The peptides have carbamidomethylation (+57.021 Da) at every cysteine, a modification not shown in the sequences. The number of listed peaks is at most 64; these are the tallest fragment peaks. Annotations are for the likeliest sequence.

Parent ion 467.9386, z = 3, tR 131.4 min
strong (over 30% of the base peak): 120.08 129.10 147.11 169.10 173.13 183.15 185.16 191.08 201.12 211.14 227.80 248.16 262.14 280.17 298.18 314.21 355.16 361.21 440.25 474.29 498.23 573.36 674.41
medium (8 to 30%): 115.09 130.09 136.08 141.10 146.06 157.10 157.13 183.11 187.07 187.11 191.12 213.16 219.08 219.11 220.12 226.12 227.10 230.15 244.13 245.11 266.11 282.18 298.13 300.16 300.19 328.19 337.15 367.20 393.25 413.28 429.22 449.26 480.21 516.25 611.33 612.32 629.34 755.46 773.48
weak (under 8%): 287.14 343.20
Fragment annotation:
147.11: y1 +K
262.14: y2 +D
361.21: y3 +V
474.29: y4 +L
573.36: y5 +V
674.41: y6 +T
773.48: y7 +V
219.08: b2 +MS
429.22: b4 +PL
516.25: b5 +S
629.34: b6 +I
129.10: y1-H2O
130.09: y1-NH3
244.13: y2-H2O
245.11: y2-NH3
343.20: y3-H2O
755.46: y7-H2O
498.23: b5-H2O
611.33: b6-H2O
191.08: a2
280.17: int SPL-H2O
282.18: int SIV-H2O
298.18: int SPL
300.19: int SIV
314.21: int LSI
413.28: int LSIV
Proposed peptides:
* MSPLSIVTVLVDK 99%
Theoretical neutral mass: 1400.7949 Da; Precursor mass error: -0.7 ppm; Intensity explained: 51%; Bonds covered: 10 of 12; From protein: Acyl-coenzyme A thioesterase 9, mitochondrial (Acot9, Q9R0X4); Residues: 138-150; Precursor neutral mass: 1400.794 Da

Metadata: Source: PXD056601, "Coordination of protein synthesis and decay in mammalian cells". Organism(s): Mus musculus. Proteolytic enzyme: trypsin. MS/MS on Orbitrap Exploris 480, fragmentation by HCD.